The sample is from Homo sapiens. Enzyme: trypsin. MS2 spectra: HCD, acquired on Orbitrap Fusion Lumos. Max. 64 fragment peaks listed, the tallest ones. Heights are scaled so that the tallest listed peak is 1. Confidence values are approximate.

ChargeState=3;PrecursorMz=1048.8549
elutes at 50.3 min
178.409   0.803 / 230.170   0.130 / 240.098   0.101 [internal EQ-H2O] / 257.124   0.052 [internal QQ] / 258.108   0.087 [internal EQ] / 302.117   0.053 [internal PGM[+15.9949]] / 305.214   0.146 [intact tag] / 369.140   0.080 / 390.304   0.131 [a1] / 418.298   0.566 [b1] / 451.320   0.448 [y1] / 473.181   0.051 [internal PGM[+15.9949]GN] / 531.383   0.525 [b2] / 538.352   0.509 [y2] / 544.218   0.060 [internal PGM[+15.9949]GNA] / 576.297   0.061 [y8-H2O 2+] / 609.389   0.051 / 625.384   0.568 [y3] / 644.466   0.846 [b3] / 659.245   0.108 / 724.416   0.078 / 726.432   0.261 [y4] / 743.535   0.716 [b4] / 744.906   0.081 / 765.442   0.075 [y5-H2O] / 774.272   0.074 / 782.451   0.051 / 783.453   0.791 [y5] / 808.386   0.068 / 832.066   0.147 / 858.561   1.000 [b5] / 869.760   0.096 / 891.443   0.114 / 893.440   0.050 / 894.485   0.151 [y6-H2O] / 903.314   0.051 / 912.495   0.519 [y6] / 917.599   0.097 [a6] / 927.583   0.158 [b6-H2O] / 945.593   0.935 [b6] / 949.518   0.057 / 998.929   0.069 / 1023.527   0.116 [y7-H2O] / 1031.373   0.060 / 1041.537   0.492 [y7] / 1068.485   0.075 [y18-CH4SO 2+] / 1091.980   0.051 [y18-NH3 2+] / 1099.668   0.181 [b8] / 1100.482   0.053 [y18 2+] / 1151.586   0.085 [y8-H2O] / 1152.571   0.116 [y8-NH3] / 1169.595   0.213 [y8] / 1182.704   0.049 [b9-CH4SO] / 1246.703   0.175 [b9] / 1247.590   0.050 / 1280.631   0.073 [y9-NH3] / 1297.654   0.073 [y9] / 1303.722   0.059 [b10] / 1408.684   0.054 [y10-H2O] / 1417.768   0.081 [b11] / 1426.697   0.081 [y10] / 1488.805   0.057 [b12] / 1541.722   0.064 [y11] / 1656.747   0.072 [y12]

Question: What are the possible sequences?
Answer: [+304.2071]-ILLVDSPGM[+15.9949]GNADDEQQEEGTSSK[+304.2071]
Probability correct: 0.99

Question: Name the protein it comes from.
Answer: General transcription factor 3C polypeptide 4 (GTF3C4, Q9UKN8), residues 606 to 629.

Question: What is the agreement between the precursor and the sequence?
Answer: Theory gives m/z 1048.8548; the error is then +0.1 ppm.

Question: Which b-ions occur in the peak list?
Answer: b1, b2, b3, b4, b5, b6, b8, b9, b10, b11 and b12.

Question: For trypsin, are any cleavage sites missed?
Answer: No missed cleavages.